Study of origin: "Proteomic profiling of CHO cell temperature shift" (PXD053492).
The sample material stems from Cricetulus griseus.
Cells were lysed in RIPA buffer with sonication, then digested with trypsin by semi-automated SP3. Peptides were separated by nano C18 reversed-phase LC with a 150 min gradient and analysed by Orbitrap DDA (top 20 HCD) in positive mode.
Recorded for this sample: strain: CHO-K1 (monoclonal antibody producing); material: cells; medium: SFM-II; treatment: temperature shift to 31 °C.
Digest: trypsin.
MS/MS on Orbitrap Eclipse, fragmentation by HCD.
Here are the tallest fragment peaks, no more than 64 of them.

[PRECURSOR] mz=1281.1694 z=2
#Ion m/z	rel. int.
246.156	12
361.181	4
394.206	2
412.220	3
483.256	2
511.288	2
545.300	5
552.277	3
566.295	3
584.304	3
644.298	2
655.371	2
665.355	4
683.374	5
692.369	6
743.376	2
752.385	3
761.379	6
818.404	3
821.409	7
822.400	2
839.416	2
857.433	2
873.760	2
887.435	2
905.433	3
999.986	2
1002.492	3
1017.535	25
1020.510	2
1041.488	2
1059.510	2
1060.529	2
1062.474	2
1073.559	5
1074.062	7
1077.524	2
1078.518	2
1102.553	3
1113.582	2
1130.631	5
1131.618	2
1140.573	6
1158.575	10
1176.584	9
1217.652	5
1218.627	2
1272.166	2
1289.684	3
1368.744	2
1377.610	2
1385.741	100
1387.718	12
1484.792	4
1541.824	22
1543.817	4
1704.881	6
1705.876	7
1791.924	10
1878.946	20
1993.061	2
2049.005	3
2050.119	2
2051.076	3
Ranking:
* VTASGPGLSSYGVPASLPVEFAIDAR (prob. 90%)
Precursor error: +2.7 ppm | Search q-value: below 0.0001 | Order taken from the database: V1-G5, P6-L8, P14-A15, P18-V19, A22-I23, A25-R26
Fragment matches:
246.16 → y2
361.18 → y3
545.30 → y5
552.28 → b7-H2O
655.37 → a8
665.36 → b8-H2O
683.37 → b8
692.37 → y6
752.39 → b9-H2O
821.41 → y7
839.42 → b10-H2O
857.43 → b10
1002.49 → b11-H2O
1017.54 → y9
1020.51 → b11
1059.51 → b12-H2O
1073.56 → y21²⁺
1074.06 → y21²⁺+i
1077.52 → b12
1113.58 → y10-NH3
1130.63 → y10
1158.58 → b13-H2O
1176.58 → b13
1217.65 → y11
1272.17 → precursor-H2O²⁺
1385.74 → y13
1484.79 → y14
1541.82 → y15
1704.88 → y16
1705.88 → y16+i
1791.92 → y17
1878.95 → y18